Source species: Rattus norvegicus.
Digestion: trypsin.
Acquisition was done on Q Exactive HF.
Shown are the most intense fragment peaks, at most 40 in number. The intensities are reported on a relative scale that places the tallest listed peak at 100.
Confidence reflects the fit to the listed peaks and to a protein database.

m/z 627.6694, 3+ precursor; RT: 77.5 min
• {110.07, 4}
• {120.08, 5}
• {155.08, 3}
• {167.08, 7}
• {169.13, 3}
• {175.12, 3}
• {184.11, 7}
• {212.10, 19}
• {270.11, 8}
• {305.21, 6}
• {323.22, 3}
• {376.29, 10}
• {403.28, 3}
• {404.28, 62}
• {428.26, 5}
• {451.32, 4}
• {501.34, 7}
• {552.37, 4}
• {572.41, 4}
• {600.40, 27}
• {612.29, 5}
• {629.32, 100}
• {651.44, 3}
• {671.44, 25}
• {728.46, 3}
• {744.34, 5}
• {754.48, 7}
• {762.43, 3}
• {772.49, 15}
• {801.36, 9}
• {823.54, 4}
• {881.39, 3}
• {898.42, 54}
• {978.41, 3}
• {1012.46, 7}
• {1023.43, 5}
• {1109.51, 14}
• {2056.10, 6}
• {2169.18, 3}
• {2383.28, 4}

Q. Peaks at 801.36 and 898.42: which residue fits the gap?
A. The spacing comes out at 97.06. That corresponds to proline (P), residue mass 97.05.

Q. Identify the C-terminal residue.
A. Arginine (R)

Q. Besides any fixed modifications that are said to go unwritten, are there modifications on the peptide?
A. Yes, specifically a TMTpro tag on the N-terminus.

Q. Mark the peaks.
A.
- y1 +R, 175.12
- y5, 629.32
- y6 +D, 744.34
- y7 +G, 801.36
- y8 +P, 898.42
- y9 +N, 1012.46
- y10 +P, 1109.51
- b1 +(+304.21)-V, 404.28
- b2 +P, 501.34
- b3 +V, 600.40
- b4 +A, 671.44
- b5 +T, 772.49
- y5-NH3, 612.29
- y8-NH3, 881.39
- b5-H2O, 754.48
- a1, 376.29
- a3, 572.41
- int. PG, 155.08
- int. PN-CO, 184.11
- int. PN, 212.10
- int. PGD, 270.11
- intact tag, 305.21

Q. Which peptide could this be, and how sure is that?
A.
  (+304.21)-VPVATPNPGDPWNGR - 99%

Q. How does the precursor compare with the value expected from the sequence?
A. The error is -0.1 ppm relative to the theoretical m/z of 627.6695.

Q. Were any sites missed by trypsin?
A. Zero.

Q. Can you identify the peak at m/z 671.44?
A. Ion: b4. m/z: 671.44. Corresponds to the first 4 residues (VPVA), charge 1+.

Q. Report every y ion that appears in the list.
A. y1, y5, y6, y7, y8, y9 and y10.